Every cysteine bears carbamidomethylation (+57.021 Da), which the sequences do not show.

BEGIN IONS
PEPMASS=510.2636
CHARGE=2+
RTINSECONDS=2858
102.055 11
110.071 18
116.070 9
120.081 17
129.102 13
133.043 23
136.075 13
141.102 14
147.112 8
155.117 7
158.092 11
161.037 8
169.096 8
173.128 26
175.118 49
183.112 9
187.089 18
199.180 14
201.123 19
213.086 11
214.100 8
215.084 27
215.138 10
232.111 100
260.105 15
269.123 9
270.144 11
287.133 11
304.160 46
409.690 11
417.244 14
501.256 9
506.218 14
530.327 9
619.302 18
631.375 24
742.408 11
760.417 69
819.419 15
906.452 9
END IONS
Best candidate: CVETLIER
Posterior probability: 99%
Competing matches: none
Modifications: only the fixed ones; Formula: C42H74N12O15S; Precursor mass error: +0.9 ppm; Bond coverage: 6 of 7; Precursor neutral mass: 1018.513 Da; Residues the ladder does not order: C1-V2
Labelled peaks:
* 102.055 = E immonium
* 133.043 = a_1
* 158.092 = y_1-NH3
* 175.118 = y_1
* 215.138 = int. TL
* 232.111 = a_2
* 260.105 = b_2
* 287.133 = y_2-NH3
* 304.160 = y_2
* 417.244 = y_3
* 501.256 = p-H2O 2+
* 530.327 = y_4
* 631.375 = y_5
* 742.408 = y_6-H2O
* 760.417 = y_6

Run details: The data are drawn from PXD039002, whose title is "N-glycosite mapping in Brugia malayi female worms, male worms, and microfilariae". The biological source of the sample is Brugia malayi. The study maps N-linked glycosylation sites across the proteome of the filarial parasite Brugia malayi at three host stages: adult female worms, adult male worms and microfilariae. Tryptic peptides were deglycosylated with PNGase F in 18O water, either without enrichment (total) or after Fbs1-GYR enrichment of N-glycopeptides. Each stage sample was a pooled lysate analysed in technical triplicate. Experimental condition: material: microfilariae; time: microfilariae; treatment: PNGase F deglycosylation in 18O water; extract: total tryptic peptides (no enrichment). Enzyme: trypsin. Spectra were acquired by HCD fragmentation; the instrument was Q Exactive.